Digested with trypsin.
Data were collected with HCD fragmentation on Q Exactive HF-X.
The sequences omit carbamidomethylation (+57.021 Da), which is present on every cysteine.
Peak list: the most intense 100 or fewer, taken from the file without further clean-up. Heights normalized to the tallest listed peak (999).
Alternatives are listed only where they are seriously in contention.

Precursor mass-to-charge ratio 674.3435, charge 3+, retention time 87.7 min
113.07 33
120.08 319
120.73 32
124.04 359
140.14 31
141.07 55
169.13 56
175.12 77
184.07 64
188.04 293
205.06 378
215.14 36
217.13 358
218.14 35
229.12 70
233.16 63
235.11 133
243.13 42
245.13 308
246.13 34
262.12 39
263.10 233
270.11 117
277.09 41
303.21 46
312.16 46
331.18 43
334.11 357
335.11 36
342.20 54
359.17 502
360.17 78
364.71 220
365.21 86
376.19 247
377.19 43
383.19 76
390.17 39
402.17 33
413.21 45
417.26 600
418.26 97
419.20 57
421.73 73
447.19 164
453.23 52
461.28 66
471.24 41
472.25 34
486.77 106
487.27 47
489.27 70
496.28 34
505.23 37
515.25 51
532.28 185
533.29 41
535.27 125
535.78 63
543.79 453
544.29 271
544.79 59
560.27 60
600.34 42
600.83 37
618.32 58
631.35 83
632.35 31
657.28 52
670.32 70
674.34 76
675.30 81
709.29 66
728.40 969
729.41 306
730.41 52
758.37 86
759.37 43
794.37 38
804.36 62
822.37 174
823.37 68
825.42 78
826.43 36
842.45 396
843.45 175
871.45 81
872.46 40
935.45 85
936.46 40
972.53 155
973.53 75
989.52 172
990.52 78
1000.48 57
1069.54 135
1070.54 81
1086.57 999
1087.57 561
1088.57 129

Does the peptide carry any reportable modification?
Yes. The peptide carries the following: oxidation on M2 and a diglycine remnant of ubiquitin on K15.

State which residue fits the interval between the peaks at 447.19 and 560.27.
Spacing 113.08 -> leucine or isoleucine (L/I), residue mass 113.08.

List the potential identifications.
1. GM(ox)ELLDFIPFNPVDK(gg)R, 99%

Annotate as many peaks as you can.
imm F 120.08, b2-CH4SO 141.07, y1 175.12, b2 205.06, internal EL-CO 215.14, internal PF-CO 217.13, internal PF-CO iso1 218.14, internal LD 229.12, internal DF-CO 235.11, internal EL 243.13, internal PF 245.13, internal PF iso1 246.13, internal FN 262.12, internal DF 263.10, b3-CH4SO 270.11, internal M(ox)E 277.09, internal PVD 312.16, b3 334.11, b3 iso1 335.11, internal LLD 342.20, internal PFN 359.17, internal PFN iso1 360.17, y5^2+ 364.71, y5^2+ iso1 365.21, internal LDF 376.19, internal LDF iso1 377.19, b4-CH4SO 383.19, internal M(ox)EL 390.17, y6-NH3^2+ 413.21, y2 417.26, y2 iso1 418.26, a4 419.20, y6^2+ 421.73, b4 447.19, internal ELLD 471.24, internal IPFN 472.25, internal LLDF 489.27, b5-CH4SO 496.28, y3-NH3 515.25, y3 532.28, y3 iso1 533.29, y8-NH3^2+ 535.27, y8-NH3^2+ iso1 535.78, y8^2+ 543.79, y8^2+ iso1 544.29, y8^2+ iso2 544.79, b5 560.27, y4 631.35, y4 iso1 632.35, b6-H2O 657.28, internal PFNPVD 670.32, parent^3+ 674.34, y5 728.40, y5 iso1 729.41, y5 iso2 730.41, b7-CH4SO 758.37, b7-CH4SO iso1 759.37, a7 794.37, b7-H2O 804.36, b7 822.37, b7 iso1 823.37, y6-NH3 825.42, y6-NH3 iso1 826.43, y6 842.45, y6 iso1 843.45, b8-CH4SO 871.45, b8-CH4SO iso1 872.46, b8 935.45, b8 iso1 936.46, y7 989.52, y7 iso1 990.52, y8-NH3 1069.54, y8-NH3 iso1 1070.54, y8 1086.57, y8 iso1 1087.57, y8 iso2 1088.57

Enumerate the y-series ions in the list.
y1, y2, y3, y4, y5, y6, y7 and y8.